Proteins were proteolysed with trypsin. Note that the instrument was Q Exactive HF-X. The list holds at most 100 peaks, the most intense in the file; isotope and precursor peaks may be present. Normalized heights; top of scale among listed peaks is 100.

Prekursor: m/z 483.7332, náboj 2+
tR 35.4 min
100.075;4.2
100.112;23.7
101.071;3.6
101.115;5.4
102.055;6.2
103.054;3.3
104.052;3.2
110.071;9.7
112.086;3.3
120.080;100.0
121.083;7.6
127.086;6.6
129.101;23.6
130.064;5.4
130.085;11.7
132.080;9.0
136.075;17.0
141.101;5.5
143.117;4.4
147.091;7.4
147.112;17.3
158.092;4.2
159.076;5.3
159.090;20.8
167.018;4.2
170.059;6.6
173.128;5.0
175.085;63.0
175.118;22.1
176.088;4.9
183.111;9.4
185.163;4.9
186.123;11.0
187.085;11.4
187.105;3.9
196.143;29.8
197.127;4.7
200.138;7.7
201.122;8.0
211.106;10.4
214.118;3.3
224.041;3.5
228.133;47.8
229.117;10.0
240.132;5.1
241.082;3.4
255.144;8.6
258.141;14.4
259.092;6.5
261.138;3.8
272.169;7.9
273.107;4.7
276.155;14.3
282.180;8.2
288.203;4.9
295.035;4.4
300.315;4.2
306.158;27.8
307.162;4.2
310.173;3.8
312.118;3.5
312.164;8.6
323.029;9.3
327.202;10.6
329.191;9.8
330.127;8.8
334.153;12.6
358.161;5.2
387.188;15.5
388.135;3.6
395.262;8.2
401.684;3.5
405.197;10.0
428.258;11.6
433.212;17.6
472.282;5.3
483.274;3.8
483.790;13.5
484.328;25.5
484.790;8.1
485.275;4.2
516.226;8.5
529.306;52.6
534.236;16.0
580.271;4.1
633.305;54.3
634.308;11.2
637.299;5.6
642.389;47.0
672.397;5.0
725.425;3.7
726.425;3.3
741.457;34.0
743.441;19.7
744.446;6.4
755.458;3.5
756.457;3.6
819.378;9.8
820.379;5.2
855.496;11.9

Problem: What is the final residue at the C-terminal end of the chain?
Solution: It is lysine (K).

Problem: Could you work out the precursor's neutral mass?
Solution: By the relation M = (m/z − 1.00728) × 2, M is 965.452 Da.

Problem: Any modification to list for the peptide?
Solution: No, none.

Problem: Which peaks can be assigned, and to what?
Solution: {"120.080": "immonium F", "633.305": "y5", "306.158": "a2", "129.101": "y1-H2O", "159.090": "immonium W", "147.112": "y1", "534.236": "y4", "387.188": "y3-H2O", "258.141": "y2-H2O", "276.155": "y2", "334.153": "b2", "130.085": "y1-NH3", "634.308": "y5 iso1", "405.197": "y3", "819.378": "y6", "516.226": "y4-H2O", "121.083": "immonium F iso1", "102.055": "immonium E", "358.161": "int. VEE", "820.379": "y6 iso1", "307.162": "a2 iso1", "388.135": "int. EEE", "401.684": "y6-NH3(2+)"}

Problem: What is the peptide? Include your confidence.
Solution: FWVEEEK 99%